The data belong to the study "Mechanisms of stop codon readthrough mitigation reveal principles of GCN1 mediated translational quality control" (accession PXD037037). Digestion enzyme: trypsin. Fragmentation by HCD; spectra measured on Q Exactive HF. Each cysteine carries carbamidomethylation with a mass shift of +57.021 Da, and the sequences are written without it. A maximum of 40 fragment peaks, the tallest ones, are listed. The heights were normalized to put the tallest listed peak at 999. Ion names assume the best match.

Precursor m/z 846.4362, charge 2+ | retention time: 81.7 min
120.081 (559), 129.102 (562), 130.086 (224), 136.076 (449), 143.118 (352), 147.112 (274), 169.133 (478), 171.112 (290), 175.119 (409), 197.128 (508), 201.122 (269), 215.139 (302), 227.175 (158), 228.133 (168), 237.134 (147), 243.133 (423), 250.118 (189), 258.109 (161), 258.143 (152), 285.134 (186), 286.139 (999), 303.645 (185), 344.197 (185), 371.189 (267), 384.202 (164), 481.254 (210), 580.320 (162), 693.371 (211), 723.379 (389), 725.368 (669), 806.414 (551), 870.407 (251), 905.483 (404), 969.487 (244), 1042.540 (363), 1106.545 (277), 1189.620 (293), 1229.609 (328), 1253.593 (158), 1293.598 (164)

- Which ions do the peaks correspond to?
  725.368 = y(13)++, 120.081 = imm(F), 806.414 = y(8)-CH4SO, 243.133 = b(2), 175.119 = y(1), 905.483 = y(9)-CH4SO, 723.379 = b(6), 1042.540 = y(10)-CH4SO, 215.139 = a(2), 1106.545 = y(10), 870.407 = y(8), 969.487 = b(8), 693.371 = y(13)-CH4SO++, 481.254 = internal PVFH, 344.197 = internal PVF, 384.202 = internal VFH, 580.320 = internal PVFHV, 1253.593 = y(11), 258.143 = internal VTG

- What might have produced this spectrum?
  IEPVFHVM[+15.9949]GFSVTGR (90%)

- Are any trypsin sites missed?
  No, none.

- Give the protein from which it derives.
  BOS complex subunit NOMO1 (NOMO1, Q15155, Homo sapiens), residues 320 to 334 (shared; other genes: 2).

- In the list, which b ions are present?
  b2, b6 and b8.